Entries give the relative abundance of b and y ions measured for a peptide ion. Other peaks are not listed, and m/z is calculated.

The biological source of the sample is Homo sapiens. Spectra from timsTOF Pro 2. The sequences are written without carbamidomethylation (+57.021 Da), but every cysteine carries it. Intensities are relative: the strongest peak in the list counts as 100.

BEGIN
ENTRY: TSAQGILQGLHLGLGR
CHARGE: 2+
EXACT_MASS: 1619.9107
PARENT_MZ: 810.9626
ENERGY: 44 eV
- 388.183  36 b4
- 402.246  50 y4
- 445.204  60 b5
- 515.330  79 y5
- 558.288  100 b6
- 652.389  39 y6
- 671.372  50 b7
- 765.473  63 y7
- 799.431  57 b8
- 822.494  75 y8
- 950.553  90 y9
- 1063.637  41 y10
- 1106.595  35 b11
- 1176.721  55 y11
- 1219.679  40 b12
- 1233.743  94 y12
- 1361.801  8 y13
- 1432.838  55 y14
END

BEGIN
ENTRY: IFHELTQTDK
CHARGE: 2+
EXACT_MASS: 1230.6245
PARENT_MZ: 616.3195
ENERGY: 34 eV
- 262.140  100 y2
- 363.187  57 y3
- 398.219  97 b3
- 527.261  34 b4
- 592.294  40 y5
- 640.345  44 b5
- 705.378  62 y6
- 834.420  38 y7
- 869.452  60 b7
- 971.479  67 y8
- 1085.526  24 b9
- 1118.548  34 y9
END

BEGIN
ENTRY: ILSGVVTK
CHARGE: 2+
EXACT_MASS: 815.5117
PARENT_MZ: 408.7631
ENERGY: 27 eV
- 248.160  24 y2
- 347.229  27 y3
- 503.319  23 y5
- 590.351  100 y6
- 703.435  65 y7
END

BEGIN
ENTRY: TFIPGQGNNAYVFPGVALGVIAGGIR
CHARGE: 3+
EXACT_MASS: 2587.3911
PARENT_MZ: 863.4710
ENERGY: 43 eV
- 249.123  93 b2
- 473.283  100 y5
- 586.367  99 y6
- 590.364  76 y13 2+
- 742.457  57 y8
- 855.541  40 y9
- 926.578  71 y10
- 944.526  86 y19 2+
- 1000.485  81 b10
- 1082.668  60 y12
- 1179.721  46 y13
- 1326.789  40 y14
END

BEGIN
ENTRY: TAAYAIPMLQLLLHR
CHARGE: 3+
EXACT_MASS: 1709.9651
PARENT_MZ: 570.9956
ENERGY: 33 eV
- 425.262  67 y3
- 478.230  100 b5
- 538.346  65 y4
- 560.837  68 y9 2+
- 591.314  62 b6
- 617.379  72 y10 2+
- 651.430  60 y5
- 652.897  86 y11 2+
- 779.489  99 y6
- 892.573  56 y7
- 1023.613  36 y8
- 1120.666  40 y9
END

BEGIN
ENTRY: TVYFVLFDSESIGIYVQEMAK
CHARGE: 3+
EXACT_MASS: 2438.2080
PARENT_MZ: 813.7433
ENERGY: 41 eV
- 364.187  100 b3
- 511.255  79 b4
- 606.292  92 y5
- 610.324  50 b5
- 705.360  72 y6
- 785.377  42 y14 2+
- 868.423  49 y7
- 870.476  48 b7
- 981.507  61 y8
- 1038.521  43 y18 2+
- 1038.529  62 y9
- 1288.610  30 b11
END

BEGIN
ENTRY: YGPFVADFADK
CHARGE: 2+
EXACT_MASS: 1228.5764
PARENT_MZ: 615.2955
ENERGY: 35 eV
- 262.140  32 y2
- 318.145  26 b3
- 333.177  17 y3
- 465.213  9 b4
- 480.245  32 y4
- 564.282  22 b5
- 595.272  27 y5
- 666.309  100 y6
- 765.378  82 y7
- 912.446  85 y8
- 1009.499  46 y9
- 1066.520  17 y10
END

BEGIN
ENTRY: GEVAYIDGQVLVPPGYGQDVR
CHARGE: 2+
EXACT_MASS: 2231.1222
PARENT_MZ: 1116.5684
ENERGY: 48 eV
- 274.187  21 y2
- 286.140  20 b3
- 357.177  14 b4
- 389.214  2 y3
- 520.240  11 b5
- 574.294  13 y5
- 633.324  25 b6
- 737.358  7 y6
- 748.351  10 b7
- 794.379  10 y7
- 891.432  4 y8
- 933.431  9 b9
- 988.485  100 y9
- 1032.500  12 b10
- 1087.553  28 y10
- 1145.584  15 b11
- 1200.637  18 y11
- 1244.652  21 b12
- 1299.706  10 y12
- 1427.764  7 y13
- 1484.786  5 y14
END

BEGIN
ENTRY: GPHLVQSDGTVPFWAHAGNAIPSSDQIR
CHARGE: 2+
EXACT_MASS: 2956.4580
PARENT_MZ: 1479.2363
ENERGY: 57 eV
- 416.262  51 y3
- 719.383  100 b7
- 802.405  67 y7
- 834.410  67 b8
- 891.432  9 b9
- 1157.591  50 y11
END

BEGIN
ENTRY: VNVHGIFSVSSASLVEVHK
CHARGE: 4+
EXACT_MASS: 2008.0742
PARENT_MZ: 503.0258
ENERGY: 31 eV
- 284.172  18 y2
- 313.187  20 b3
- 362.721  27 y6 2+
- 383.240  38 y3
- 384.214  26 b7 2+
- 406.237  34 y7 2+
- 427.730  24 b8 2+
- 450.246  43 b4
- 477.264  7 b9 2+
- 485.272  57 y9 2+
- 507.267  16 b5
- 512.283  100 y4
- 520.780  42 b10 2+
- 528.788  57 y10 2+
- 564.296  17 b11 2+
- 611.351  82 y5
- 620.352  68 b6
- 643.330  28 b13 2+
- 724.435  48 y6
- 767.420  51 b7
- 811.467  51 y7
- 854.452  44 b8
- 882.504  31 y8
- 969.536  24 y9
- 1040.552  26 b10
- 1056.568  60 y10
- 1155.637  34 y11
- 1242.669  10 y12
END

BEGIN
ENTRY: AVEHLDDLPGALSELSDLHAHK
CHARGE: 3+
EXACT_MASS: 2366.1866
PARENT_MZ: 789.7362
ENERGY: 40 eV
- 303.180  87 y5 2+
- 355.209  32 y3
- 437.214  24 b4
- 447.222  29 b8 2+
- 460.751  97 y8 2+
- 492.268  10 y4
- 495.748  72 b9 2+
- 524.259  52 b10 2+
- 525.272  44 y9 2+
- 550.298  42 b5
- 559.777  55 b11 2+
- 568.788  33 y10 2+
- 605.352  51 y5
- 625.330  53 y11 2+
- 659.836  11 b13 2+
- 660.849  69 y12 2+
- 665.325  40 b6
- 689.360  62 y13 2+
- 720.379  40 y6
- 724.357  23 b14 2+
- 737.886  62 y14 2+
- 780.352  52 b7
- 807.411  82 y7
- 893.436  100 b8
- 909.455  69 y17 2+
- 920.495  70 y8
- 965.997  5 y18 2+
- 990.489  28 b9
- 1034.526  54 y19 2+
- 1047.510  27 b10
- 1049.537  26 y9
- 1099.048  81 y20 2+
- 1118.548  71 b11
- 1136.569  26 y10
- 1231.632  37 b12
- 1249.654  43 y11
- 1318.664  21 b13
- 1320.691  40 y12
- 1377.712  25 y13
- 1447.706  28 b14
END

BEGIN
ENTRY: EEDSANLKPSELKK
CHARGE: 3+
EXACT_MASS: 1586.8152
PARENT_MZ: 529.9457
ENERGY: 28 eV
- 471.803  91 y8 2+
- 564.343  71 y10 2+
- 607.859  90 y11 2+
- 665.372  100 y12 2+
- 701.419  36 y6
- 729.894  60 y13 2+
- 829.514  48 y7
- 942.598  78 y8
END